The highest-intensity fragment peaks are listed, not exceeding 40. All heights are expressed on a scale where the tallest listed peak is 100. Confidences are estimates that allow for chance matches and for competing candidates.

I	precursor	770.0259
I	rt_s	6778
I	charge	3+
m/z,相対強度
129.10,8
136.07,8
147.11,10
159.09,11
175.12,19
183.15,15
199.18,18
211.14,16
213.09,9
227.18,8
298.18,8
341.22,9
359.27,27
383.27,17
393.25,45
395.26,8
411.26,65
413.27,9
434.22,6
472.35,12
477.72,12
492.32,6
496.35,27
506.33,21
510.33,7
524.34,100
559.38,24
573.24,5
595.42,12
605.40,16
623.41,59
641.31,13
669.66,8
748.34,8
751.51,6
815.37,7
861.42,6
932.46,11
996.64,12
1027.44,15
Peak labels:
| m/z | ion |
|---|---|
| 175.12 | y1 |
| 434.22 | y3 |
| 748.34 | y6 |
| 861.42 | y7 |
| 932.46 | y8 |
| 641.31 | y11++ |
| 669.66 | y17+++ |
| 573.24 | b4 |
| 815.37 | b6 |
| 1027.44 | b8 |
| 159.09 | imm W |
Plausible peptides:
1. WDRDELPDVIDALANEMQR, carrying a sodium ion in place of a proton (+21.982 Da) at an undetermined site - 40%
2. another sequence or form - 60%

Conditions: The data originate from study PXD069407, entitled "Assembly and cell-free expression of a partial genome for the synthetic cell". Experimental condition: material: cell-free expression reaction (PURE system); time: 16 h at 37 °C; extract: tryptic digest. Enzyme: trypsin. Acquisition instrument: Q Exactive.